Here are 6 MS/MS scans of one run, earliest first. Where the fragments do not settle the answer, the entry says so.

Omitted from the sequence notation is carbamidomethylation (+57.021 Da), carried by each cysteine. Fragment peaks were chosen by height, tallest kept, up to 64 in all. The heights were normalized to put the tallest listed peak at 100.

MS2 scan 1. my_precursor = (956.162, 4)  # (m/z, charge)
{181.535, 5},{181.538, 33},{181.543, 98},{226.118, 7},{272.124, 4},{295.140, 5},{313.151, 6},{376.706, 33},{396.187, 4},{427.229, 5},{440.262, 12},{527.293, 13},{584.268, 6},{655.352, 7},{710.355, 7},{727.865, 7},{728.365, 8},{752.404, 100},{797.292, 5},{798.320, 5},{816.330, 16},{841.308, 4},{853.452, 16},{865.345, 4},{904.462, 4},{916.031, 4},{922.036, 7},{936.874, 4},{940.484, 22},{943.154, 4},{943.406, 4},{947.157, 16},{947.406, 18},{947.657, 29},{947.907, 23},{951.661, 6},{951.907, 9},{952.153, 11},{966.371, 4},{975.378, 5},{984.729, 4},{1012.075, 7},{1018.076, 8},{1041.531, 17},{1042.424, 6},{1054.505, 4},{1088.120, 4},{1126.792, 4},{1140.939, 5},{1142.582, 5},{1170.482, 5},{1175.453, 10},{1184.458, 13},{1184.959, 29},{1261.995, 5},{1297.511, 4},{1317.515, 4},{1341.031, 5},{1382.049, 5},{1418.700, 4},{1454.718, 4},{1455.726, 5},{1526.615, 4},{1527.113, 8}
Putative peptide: SHAASTTCPEQM[+15.9949]DCSPTASSSASPGASTTSTPGASPAPR (confidence 0.90)
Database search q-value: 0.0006
Explained peaks:
mz,ion
752.40,y8
376.71,y8++
1184.96,b23++ isotope
940.48,y10
1041.53,y11
853.45,y9
816.33,b8
1184.46,b23++
527.29,y5
440.26,y4
952.15,precursor-NH3++++ isotope
1175.45,b23-H2O++
951.91,precursor-NH3++++
1527.11,b31-NH3++
728.37,y16++ isotope
727.87,y16++
226.12,internal PGA
655.35,y7
1042.42,b10
951.66,precursor-H2O++++
313.15,internal ASPG
1382.05,b28-H2O++
1142.58,y12
1140.94,b22++
1170.48,b11
798.32,b8-H2O
427.23,y9++
1455.73,y16 isotope
966.37,b18-NH3++
1526.62,b31-H2O++
1317.52,b12
1454.72,y16

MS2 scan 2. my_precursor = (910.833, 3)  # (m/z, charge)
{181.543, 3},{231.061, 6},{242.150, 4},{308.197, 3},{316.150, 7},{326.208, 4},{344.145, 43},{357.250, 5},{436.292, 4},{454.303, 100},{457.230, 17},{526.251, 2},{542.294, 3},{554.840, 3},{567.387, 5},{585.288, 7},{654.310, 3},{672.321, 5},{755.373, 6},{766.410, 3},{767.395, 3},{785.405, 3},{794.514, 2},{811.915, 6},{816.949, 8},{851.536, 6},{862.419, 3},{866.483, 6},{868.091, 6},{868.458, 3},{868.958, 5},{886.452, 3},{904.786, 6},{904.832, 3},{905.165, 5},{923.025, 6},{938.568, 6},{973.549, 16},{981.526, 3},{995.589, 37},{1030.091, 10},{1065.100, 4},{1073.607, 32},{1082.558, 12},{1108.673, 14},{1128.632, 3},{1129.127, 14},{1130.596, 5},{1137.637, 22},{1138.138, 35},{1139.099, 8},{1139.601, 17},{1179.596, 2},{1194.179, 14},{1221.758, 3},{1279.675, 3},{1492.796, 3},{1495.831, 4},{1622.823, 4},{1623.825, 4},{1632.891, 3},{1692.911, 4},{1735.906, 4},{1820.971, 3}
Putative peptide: DDILQSLTIVHNCLIGSGNLLPPLK (confidence 0.99)
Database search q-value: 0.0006
Explained peaks:
mz,ion
454.30,y4
344.15,b3
995.59,y10
1138.14,y21++ isotope
1073.61,y20++
1137.64,y21++
457.23,b4
1139.60,b21++ isotope
973.55,y18++
1108.67,y11
1194.18,y22++
1129.13,y21-NH3++
1082.56,b20++
1030.09,y19++
1139.10,b21++
816.95,y15++
316.15,a3
585.29,b5
938.57,y9
851.54,y8
866.48,y16++
923.03,y17++
755.37,b13++
811.92,b14++
231.06,b2
357.25,y3
567.39,y5
1130.60,b21-NH3++
905.17,precursor-NH3+++
868.96,b15++ isotope
672.32,b6
242.15,internal LQ
436.29,y4-H2O
1623.83,b14 isotope
1735.91,b15
1065.10,y20-NH3++
1495.83,y14
1622.82,b14
1632.89,y15
886.45,b8
868.46,b15++
1221.76,y12
1128.63,y21-H2O++
767.40,b7-H2O
981.53,b9-H2O
654.31,b6-H2O
554.84,y11++
904.83,precursor-H2O+++
308.20,internal LPP
785.41,b7
794.51,y7

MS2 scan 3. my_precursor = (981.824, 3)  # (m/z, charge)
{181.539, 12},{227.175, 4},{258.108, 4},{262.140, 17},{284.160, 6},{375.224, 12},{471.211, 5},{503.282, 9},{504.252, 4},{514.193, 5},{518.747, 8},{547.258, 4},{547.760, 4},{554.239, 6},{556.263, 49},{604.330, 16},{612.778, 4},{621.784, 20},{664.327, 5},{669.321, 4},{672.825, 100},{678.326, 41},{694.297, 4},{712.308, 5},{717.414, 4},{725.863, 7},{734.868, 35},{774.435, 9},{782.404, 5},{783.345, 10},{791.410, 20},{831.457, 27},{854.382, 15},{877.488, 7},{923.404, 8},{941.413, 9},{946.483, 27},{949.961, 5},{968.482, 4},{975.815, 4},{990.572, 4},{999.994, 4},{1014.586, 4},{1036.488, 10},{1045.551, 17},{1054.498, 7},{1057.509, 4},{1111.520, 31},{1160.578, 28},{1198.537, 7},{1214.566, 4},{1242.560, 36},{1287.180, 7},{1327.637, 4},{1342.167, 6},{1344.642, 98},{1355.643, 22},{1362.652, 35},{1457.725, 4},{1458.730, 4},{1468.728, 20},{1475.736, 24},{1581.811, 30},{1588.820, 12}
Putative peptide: DHGMLSAAASLGMILLW[+15.9949]DVDGGLTQIDK (confidence 0.99)
Explained peaks:
mz,ion
672.83,y12-H2O++
1344.64,y12-H2O
556.26,b12++
678.33,b14++
1242.56,b13
1362.65,y12
734.87,b15++
1111.52,b12
1581.81,b16
1160.58,y11
831.46,y8
946.48,y9
1475.74,y13
1355.64,b14
621.78,b13++
1468.73,b15
791.41,b16++
1045.55,y10
262.14,y2
604.33,y5
854.38,b9
375.22,y3
1588.82,y14
1036.49,b11-H2O
783.35,b8
503.28,y4
941.41,b10
774.44,y7
518.75,b11-H2O++
923.40,b10-H2O
725.86,b15-H2O++
1054.50,b11
554.24,b5
712.31,b7
471.21,b10++
949.96,b18++
782.40,b16-H2O++
669.32,b14-H2O++
975.82,precursor-H2O+++
1458.73,y13-H2O isotope
694.30,b7-H2O
717.41,y6
227.18,internal IL
1457.73,y13-H2O
547.76,b12-H2O++ isotope
547.26,b12-H2O++
1214.57,a13
612.78,b13-H2O++

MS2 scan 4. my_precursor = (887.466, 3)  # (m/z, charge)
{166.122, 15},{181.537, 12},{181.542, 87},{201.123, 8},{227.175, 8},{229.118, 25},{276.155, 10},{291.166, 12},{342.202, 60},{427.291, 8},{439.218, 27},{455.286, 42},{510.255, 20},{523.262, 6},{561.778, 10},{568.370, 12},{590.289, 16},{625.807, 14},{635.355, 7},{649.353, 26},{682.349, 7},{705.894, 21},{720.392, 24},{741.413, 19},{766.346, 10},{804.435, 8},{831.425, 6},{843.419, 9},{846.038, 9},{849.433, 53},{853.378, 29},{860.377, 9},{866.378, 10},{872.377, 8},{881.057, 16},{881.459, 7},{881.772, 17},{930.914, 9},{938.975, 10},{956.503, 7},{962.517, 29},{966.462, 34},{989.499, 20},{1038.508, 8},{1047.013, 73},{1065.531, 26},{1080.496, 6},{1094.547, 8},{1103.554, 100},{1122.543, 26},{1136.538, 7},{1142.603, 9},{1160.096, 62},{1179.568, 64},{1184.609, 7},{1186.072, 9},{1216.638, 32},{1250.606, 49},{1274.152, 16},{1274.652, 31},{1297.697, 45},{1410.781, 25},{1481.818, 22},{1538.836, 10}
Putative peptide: LWKAHEGWGGGAKRPLGDPAWSGVK (confidence 0.60)
Explained peaks:
mz,ion
1179.57,b11
1250.61,b12
1274.65,y24++ isotope
1122.54,b10
1065.53,b9
1410.78,y13
1481.82,y14
705.89,y13++
741.41,y14++
590.29,b11++
1274.15,y24++
625.81,b12++
561.78,b10++
1538.84,y15
1094.55,a10
881.46,precursor-H2O+++

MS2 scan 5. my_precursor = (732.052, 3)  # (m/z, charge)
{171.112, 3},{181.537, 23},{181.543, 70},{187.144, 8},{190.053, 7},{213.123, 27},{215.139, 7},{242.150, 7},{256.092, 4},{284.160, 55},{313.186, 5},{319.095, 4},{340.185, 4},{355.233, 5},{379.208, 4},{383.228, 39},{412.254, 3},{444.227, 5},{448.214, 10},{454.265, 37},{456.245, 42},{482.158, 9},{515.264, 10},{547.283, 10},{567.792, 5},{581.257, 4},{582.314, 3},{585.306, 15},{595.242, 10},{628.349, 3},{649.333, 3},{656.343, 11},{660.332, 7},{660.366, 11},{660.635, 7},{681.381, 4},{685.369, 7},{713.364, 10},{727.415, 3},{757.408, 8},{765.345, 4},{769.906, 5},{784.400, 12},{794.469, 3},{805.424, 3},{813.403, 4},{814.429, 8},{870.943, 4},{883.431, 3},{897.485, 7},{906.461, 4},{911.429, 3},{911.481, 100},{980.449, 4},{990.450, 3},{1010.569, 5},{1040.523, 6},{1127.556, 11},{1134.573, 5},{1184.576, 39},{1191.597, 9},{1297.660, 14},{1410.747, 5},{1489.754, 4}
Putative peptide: [+42.0106]-AVAVAMAGALIGSEPGPAEELAK (confidence 0.99)
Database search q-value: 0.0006
Explained peaks:
mz,ion
911.48,y9
284.16,b3
456.25,y9++
1184.58,y12
383.23,b4
454.27,b5
213.12,b2
585.31,b6
1297.66,y13
784.40,b9
1127.56,y11
656.34,b7
713.36,b8
814.43,y8
757.41,y7
685.37,a8
897.49,b10
242.15,internal AVA
1040.52,y10
1010.57,b11
769.91,y16++
355.23,a4
313.19,internal AGAL
1410.75,y14
379.21,y7++
870.94,y18++
906.46,y19++
581.26,internal PGPAEE
649.33,y13++
628.35,a7
171.11,internal VA
805.42,y17++

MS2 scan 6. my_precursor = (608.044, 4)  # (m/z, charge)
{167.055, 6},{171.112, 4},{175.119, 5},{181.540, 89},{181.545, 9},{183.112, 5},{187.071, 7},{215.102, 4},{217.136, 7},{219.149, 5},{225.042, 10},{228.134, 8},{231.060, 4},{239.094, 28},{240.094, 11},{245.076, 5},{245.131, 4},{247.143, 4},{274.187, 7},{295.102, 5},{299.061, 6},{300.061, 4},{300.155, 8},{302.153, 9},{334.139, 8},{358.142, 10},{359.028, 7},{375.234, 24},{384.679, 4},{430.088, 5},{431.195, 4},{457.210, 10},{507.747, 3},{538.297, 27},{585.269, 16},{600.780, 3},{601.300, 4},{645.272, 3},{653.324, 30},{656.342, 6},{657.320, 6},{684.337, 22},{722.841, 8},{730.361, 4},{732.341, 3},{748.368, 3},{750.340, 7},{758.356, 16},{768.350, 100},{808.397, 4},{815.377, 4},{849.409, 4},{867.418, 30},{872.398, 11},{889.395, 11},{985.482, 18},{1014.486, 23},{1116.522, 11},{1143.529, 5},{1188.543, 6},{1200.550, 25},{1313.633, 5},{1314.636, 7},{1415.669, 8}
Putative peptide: AGVPMEVMGLMLGEFVDDYTVR (confidence 0.99)
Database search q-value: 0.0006
Explained peaks:
mz,ion
768.35,y6
653.32,y5
867.42,y7
538.30,y4
1200.55,y10
375.23,y3
1014.49,y8
684.34,b7
985.48,b10
585.27,b6
872.40,b9
1116.52,b11
457.21,internal VPME
358.14,internal PME
302.15,internal MGL
228.13,b3
334.14,internal GEF
1415.67,b14
300.16,internal LGE
722.84,y12++
1314.64,y11 isotope
187.07,internal GE
217.14,internal LM-CO
274.19,y2
750.34,y6-H2O
657.32,y11++
656.34,a7
219.15,internal FV-CO
1143.53,y9
175.12,y1
1313.63,y11
231.06,internal DD
431.20,internal MLGE
815.38,b8
245.13,internal LM
384.68,y6++
247.14,internal FV
171.11,internal GL
215.10,internal VD
849.41,y7-H2O
507.75,y8++
645.27,internal PMEVMG
600.78,y10++

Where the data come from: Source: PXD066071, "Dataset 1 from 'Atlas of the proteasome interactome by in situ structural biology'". Sample origin: Homo sapiens. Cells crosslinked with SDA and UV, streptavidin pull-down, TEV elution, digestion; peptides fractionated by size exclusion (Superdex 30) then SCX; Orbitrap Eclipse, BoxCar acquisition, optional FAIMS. The proteins had been digested by trypsin. Instrument: Orbitrap Eclipse.